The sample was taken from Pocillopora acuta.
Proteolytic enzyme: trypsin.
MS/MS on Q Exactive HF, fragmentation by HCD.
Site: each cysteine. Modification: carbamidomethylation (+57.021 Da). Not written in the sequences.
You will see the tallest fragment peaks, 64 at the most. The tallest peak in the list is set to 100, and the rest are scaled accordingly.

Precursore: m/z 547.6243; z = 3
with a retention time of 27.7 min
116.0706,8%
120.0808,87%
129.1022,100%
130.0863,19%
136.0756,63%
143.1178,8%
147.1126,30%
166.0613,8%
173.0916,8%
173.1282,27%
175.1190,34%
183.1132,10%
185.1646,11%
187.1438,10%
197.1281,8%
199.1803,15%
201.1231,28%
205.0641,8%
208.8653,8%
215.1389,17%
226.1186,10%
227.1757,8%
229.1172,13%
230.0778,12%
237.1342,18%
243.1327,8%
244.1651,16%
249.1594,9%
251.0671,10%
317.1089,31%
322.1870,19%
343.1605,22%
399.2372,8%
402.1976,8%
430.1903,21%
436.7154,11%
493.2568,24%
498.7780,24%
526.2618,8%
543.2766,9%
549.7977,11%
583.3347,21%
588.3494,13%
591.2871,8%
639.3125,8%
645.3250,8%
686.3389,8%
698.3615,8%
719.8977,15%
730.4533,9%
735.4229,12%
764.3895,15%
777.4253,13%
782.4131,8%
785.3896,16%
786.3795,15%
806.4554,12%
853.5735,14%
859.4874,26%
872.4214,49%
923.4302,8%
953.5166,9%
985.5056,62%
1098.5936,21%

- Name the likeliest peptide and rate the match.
  1. ISNDLILSSDHSIAR | almost certain, 99%

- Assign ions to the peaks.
  175.1190: y1 | 583.3347: y5 | 698.3615: y6 | 785.3896: y7 | 872.4214: y8 | 436.7154: y8++ | 985.5056: y9 | 493.2568: y9++ | 1098.5936: y10 | 549.7977: y10++ | 764.3895: y14++ | 201.1231: b2 | 430.1903: b4 | 543.2766: b5 | 183.1132: b2-H2O | 173.1282: a2 | 402.1976: a4 | 317.1089: int. SND | 343.1605: int. NDL

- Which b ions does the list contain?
  b2, b4 and b5.

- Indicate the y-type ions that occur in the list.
  y1, y5, y6, y7, y8, y9, y10 and y14.

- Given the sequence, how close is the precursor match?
  Error -1.1 ppm vs. calculated m/z 547.6249.

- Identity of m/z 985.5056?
  m/z 985.5056 is assigned as y9, that is, the last 9 residues (LSSDHSIAR), charge 1+.